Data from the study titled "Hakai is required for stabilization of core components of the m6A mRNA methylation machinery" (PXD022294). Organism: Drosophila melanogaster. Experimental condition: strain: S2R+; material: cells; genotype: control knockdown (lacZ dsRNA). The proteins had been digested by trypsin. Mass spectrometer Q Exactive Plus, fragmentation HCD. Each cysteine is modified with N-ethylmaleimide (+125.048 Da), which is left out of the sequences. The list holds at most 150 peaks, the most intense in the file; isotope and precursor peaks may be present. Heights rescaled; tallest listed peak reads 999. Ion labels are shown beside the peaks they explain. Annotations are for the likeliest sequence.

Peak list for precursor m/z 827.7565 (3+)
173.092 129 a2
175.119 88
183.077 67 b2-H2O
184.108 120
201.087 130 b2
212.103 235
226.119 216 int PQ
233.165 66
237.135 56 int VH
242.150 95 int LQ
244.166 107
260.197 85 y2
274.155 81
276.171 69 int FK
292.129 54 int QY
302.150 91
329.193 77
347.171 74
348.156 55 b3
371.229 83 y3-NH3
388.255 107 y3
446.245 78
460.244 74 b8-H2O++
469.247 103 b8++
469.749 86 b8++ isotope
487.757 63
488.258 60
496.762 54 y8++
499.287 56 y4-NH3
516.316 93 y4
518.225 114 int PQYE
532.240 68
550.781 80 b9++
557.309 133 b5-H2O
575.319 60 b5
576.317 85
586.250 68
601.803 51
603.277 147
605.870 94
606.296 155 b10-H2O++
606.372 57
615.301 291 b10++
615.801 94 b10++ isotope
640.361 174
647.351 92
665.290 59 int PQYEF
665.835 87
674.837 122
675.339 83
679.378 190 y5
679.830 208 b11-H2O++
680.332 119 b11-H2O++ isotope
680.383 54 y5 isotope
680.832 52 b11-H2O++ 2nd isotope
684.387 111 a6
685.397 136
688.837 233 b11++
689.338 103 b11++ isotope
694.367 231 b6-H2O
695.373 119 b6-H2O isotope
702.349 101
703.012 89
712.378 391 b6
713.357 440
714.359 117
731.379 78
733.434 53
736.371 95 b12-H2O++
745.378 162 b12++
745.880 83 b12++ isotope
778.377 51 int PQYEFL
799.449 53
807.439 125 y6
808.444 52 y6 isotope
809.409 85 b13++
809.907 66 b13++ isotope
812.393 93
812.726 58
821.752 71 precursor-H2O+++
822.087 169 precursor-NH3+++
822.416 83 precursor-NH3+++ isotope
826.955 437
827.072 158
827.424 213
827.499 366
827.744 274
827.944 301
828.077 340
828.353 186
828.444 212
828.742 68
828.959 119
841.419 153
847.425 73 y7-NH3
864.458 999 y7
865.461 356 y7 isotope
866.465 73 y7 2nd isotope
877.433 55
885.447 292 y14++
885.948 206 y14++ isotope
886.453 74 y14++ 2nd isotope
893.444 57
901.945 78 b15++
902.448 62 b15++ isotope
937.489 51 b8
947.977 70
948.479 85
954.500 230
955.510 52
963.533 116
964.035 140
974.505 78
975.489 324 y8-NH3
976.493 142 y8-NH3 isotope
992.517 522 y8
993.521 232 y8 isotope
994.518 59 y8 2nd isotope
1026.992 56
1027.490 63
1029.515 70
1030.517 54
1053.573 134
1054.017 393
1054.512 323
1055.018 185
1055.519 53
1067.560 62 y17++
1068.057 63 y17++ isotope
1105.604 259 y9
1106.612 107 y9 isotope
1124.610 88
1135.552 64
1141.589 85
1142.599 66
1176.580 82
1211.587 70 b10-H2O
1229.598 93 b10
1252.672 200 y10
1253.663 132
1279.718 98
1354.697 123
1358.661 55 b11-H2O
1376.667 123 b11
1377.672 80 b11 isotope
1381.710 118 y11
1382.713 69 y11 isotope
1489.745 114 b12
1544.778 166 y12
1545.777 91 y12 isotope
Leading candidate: EAFKVHPQYEFLQGQYQQLK
Confidence: confident
PTMs: none
Elemental formula: C116H169N29O32
Precursor mass error: -0.5 ppm
Intensity explained: 54%
Bonds covered: 15 of 19
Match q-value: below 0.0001
Source protein: Muscle-specific protein 300 kDa, isoform G (Msp300, M9MRJ4)
Protein positions: 8926-8945
Protein's organism: Drosophila melanogaster
Measured neutral mass: 2480.248 Da